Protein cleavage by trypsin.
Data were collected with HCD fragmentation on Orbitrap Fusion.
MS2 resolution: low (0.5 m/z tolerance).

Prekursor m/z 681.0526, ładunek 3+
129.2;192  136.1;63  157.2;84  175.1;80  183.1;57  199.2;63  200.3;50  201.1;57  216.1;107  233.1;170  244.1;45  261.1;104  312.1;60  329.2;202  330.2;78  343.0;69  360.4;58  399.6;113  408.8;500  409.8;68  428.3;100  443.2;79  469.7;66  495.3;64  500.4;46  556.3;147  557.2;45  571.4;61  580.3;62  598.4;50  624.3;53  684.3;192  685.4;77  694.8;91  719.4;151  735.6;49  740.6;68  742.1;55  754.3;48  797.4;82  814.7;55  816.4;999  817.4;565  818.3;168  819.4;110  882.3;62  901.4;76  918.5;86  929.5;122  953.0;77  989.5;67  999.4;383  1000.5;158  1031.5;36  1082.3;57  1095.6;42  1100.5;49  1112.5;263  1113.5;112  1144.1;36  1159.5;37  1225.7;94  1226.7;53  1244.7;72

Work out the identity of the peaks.
| m/z | ion |
|---|---|
| 175.1 | y1 +R |
| 329.2 | y3 +PG |
| 428.3 | y4 +V |
| 556.3 | y5 +K |
| 719.4 | y6 +Y |
| 816.4 | y7 +P |
| 408.8 | y7++ |
| 929.5 | y8 +I |
| 1244.7 | y11 +SDI |
| 443.2 | b4 |
| 684.3 | b7 +AGL |
| 797.4 | b8 +L |
| 999.4 | b10 +SD |
| 500.4 | b10++ |
| 1112.5 | b11 +I |
| 1225.7 | b12 +I |
| 312.1 | y3-NH3 |
| 183.1 | b2-NH3 |
| 1095.6 | b11-NH3 |
| 136.1 | imm Y |
| 557.2 | y5 13C |
| 685.4 | b7 13C |
| 817.4 | y7 13C |
| 1000.5 | b10 13C |
| 1113.5 | b11 13C |
| 1226.7 | b12 13C |

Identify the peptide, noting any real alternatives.
KAQDAGLLSDIIPYKVPGR, confident, 99%

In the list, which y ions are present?
y1, y3, y4, y5, y6, y7, y8 and y11.